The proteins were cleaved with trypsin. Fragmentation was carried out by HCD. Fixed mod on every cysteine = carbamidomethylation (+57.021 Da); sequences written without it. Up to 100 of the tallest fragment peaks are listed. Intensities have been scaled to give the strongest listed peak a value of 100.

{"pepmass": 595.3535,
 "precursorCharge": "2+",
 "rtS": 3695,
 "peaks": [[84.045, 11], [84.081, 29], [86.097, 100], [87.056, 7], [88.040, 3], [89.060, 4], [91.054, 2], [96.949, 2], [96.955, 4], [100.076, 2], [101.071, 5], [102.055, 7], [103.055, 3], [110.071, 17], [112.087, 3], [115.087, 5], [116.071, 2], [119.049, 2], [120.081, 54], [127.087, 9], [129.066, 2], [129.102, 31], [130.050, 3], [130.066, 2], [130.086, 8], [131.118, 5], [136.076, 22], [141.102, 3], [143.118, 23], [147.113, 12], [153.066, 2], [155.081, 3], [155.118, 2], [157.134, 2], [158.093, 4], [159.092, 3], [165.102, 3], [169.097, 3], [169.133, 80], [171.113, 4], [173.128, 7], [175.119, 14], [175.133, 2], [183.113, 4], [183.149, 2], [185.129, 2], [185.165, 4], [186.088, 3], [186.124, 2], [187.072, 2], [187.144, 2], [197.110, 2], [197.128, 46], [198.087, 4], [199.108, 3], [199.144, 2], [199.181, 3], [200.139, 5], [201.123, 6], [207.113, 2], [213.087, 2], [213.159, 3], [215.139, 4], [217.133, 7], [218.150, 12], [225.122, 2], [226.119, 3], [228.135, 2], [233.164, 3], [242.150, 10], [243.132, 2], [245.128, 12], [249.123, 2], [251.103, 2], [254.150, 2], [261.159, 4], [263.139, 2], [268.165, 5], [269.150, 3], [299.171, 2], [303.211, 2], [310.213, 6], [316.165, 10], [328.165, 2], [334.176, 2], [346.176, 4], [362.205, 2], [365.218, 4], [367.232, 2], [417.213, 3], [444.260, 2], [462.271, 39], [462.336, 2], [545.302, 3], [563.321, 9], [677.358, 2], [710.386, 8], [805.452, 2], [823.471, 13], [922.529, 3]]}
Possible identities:
* GLPVIFTPFAK 0.99
Molecular formula: C60H92N12O13; Share of listed intensity explained: 50%; Cleavages seen: 9 of 10; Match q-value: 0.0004; Observed mass: 1188.692 Da; Residues whose order the peaks leave open: G1-L2
Identified fragments: 147.113: y1 +K; 218.150: y2 +A; 365.218: y3 +F; 462.271: y4 +P; 563.321: y5 +T; 710.386: y6 +F; 823.471: y7 +I; 171.113: b2 +GL; 268.165: b3 +P; 367.232: b4 +V; 129.102: y1-H2O; 130.086: y1-NH3; 200.139: y2-H2O; 201.123: y2-NH3; 444.260: y4-H2O; 545.302: y5-H2O; 805.452: y7-H2O; 143.118: a2; 310.213: int. LPV; 316.165: int. PFA; 328.165: int. FTP-H2O; 346.176: int. FTP; 362.205: int. IFT; 417.213: int. TPFA; 84.081: imm K-NH3; 86.097: imm L/I; 120.081: imm F